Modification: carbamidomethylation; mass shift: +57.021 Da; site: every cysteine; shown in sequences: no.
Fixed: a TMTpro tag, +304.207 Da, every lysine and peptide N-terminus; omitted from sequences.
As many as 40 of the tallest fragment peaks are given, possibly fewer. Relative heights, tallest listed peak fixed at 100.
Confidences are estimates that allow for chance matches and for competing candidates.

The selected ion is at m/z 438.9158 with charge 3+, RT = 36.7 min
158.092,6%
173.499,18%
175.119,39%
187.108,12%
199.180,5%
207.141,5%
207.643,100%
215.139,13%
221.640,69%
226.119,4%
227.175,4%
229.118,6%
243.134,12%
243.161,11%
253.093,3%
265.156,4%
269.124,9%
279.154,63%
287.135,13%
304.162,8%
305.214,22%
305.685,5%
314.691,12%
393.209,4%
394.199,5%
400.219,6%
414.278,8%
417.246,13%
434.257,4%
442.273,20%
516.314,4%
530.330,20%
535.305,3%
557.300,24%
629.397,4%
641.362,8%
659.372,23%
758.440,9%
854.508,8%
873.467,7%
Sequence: HDVELLER
Confidence: 99%
Modifications: only the fixed ones | Backbone bonds with an ion: 7 of 7 | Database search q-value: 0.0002 | Protein match: Aspartate beta-hydroxylase domain-containing protein 2 (Asphd2, Q5HZW3) | Position in protein: 160-167 | Organism: Rattus norvegicus
What each peak is: b1²⁺ (221.640), b2²⁺ (279.154), y1 (175.119), b2 (557.300), y5 (659.372), intact tag (305.214), y4 (530.330), b1 (442.273), y3 (417.246), EL-CO internal (215.139), y2-NH3 (287.135), EL internal (243.134), y6 (758.440), a1 (414.278), y2 (304.162), y5-H2O (641.362), y7 (873.467), y1-NH3 (158.092), y3-NH3 (400.219), VE internal (229.118), LL-CO internal (199.180), LL internal (227.175), b4²⁺ (393.209)

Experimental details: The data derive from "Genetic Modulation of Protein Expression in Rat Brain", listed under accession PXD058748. Organism of origin: Rattus norvegicus. Recorded for this sample: material: whole brain. Cleaved with trypsin. Fragmentation was carried out by HCD, with Orbitrap Fusion as the instrument.